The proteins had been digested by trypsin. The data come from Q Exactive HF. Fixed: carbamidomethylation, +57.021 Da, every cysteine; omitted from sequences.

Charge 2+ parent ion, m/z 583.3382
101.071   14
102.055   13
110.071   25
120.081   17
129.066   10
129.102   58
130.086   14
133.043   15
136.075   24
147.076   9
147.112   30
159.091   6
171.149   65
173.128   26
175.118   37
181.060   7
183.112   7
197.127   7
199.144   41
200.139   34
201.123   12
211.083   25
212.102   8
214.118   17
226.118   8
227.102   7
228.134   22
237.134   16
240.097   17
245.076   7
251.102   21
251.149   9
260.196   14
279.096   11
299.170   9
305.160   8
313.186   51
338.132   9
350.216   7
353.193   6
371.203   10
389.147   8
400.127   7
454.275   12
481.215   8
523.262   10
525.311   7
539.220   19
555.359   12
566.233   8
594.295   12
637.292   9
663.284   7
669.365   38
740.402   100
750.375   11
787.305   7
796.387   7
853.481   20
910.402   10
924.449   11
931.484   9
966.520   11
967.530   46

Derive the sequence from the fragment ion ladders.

The precursor ion (m/z 583.3382, charge 2+) has a neutral mass of 1164.662 Da.

y ions, from the C-terminus, starting at water plus a proton (19.018):
y1 147.112: +128.094 = K
y2 260.196: +113.084 = L/I
y4 454.275: +194.079 = a gap (could be G + H, in either order)
y5 525.311: +71.036 = A
y7 669.365: +144.054 = a gap (could be G + S, in either order)
y8 740.402: +71.037 = A
y9 853.481: +113.079 = L/I
y10 967.530: +114.049 = N
Subtract the last y ion from the whole peptide (MH+): 198.14 = possibly V + V

b series, read from the N-terminus, starting from a proton (1.007):
b2 199.144: +198.137 = possibly V + V
b3 313.186: +114.042 = N

What the steps support is {198.137}NLA{144.054}A{194.079}LK; they leave the rest open. Leu and Ile weigh the same, so both are written L.

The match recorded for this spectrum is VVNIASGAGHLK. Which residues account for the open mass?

VV weighs 198.137, for the gap of 198.137.
SG weighs 144.053, for the gap of 144.054.
GH weighs 194.080, for the gap of 194.079.
Whole peptide: calculated 1164.662 Da, measured 1164.662.

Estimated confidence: 0.99
Peak annotations:
| m/z | ion |
|---|---|
| 101.071 | internal GA-CO |
| 110.071 | immonium H |
| 129.066 | internal GA |
| 129.102 | y1-H2O |
| 130.086 | y1-NH3 |
| 147.112 | y1 |
| 171.149 | a2 |
| 199.144 | b2 |
| 200.139 | internal NI-CO |
| 214.118 | internal VN |
| 228.134 | internal NI |
| 251.149 | internal HL |
| 260.196 | y2 |
| 299.170 | internal NIA |
| 313.186 | b3 |
| 454.275 | y4 |
| 525.311 | y5 |
| 669.365 | y7 |
| 740.402 | y8 |
| 853.481 | y9 |
| 967.530 | y10 |